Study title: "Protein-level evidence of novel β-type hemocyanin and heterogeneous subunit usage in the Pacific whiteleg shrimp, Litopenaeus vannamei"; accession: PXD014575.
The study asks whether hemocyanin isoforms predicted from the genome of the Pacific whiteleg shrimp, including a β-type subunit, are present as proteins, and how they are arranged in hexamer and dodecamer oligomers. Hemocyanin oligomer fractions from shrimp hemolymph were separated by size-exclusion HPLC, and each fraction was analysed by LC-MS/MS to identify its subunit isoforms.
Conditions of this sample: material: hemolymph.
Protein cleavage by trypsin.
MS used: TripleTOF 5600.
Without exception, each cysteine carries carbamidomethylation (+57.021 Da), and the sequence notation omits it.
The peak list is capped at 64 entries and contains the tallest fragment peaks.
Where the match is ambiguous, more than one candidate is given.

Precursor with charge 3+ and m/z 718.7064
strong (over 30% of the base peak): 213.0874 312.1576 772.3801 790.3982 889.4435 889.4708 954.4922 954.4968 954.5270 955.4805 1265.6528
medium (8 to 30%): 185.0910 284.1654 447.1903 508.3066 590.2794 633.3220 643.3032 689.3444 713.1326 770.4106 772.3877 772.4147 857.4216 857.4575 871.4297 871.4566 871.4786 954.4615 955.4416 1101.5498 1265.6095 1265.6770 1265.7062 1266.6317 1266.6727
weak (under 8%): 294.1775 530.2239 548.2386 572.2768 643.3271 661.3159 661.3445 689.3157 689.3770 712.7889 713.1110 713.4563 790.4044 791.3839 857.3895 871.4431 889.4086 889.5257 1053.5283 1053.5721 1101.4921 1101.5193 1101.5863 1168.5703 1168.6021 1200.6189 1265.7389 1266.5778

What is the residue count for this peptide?
Peptide length = 20 residues.

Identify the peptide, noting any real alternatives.
KSSESAVTVPDVPSFDTLFK (confidence 99%)

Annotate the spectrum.
  185.0910 internal PS
  213.0874 internal PD
  294.1775 y2
  312.1576 internal VPD
  447.1903 internal PSFD
  508.3066 y4
  548.2386 internal PSFDT
  572.2768 b6-H2O
  590.2794 b6
  633.3220 y11 2+
  689.3444 b7
  770.4106 y6
  772.3801 b8-H2O
  790.3982 b8
  871.4566 b9-H2O
  889.4708 b9
  954.4922 y8
  1053.5721 y9
  1101.5498 b11
  1168.6021 y10
  1200.6189 b12
  1265.6528 y11

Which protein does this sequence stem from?
Hemocyanin V4 (A0A0G2YAK1), residues 545 to 564 (shared; other genes: 5).

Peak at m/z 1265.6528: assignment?
m/z 1265.6528 corresponds to y11, i.e. the last 11 residues (PDVPSFDTLFK), charge 1+.

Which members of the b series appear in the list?
b6, b7, b8, b9, b11 and b12.